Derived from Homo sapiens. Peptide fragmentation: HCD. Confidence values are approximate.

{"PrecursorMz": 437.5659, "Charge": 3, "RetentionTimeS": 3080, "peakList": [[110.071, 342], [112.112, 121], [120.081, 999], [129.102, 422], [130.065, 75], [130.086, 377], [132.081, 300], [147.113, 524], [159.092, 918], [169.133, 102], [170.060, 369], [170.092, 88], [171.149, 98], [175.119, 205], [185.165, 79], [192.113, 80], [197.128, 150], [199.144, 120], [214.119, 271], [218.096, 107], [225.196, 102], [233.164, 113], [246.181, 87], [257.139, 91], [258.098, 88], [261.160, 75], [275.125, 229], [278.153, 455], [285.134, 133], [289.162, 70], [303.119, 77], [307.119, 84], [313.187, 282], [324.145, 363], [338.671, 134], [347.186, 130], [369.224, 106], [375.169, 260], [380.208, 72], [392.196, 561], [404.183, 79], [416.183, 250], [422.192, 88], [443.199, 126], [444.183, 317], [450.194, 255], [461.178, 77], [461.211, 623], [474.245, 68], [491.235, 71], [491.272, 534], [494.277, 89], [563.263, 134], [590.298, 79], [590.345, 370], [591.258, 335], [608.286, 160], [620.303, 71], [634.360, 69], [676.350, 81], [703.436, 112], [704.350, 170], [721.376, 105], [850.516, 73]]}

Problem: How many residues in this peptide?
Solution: 10 residues.

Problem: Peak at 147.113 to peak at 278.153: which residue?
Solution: The residue mass of methionine (M) is 131.040, which matches the gap of 131.040.

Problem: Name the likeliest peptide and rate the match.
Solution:
- WHHFLVVNMK, 0.99

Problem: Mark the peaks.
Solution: y1 147.113, y2 278.153, y3 392.196, y8^2+ 494.277, b2 324.145, y1-18 129.102, y1-17 130.086, y3-17 375.169, b3-18 443.199, internal VV-28 171.149, internal VV 199.144, internal VN 214.119, internal FL-28 233.164, internal HF-28 257.139, internal FL 261.160, internal HH 275.125, internal HF 285.134, internal VVN 313.187, internal HHF 422.192, imm. H 110.071, imm. F 120.081, imm. W 159.092

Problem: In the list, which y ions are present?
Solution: y1, y2, y3 and y8.

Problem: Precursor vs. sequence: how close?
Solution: The calculated value is m/z 437.5657, and the resulting error is +0.4 ppm.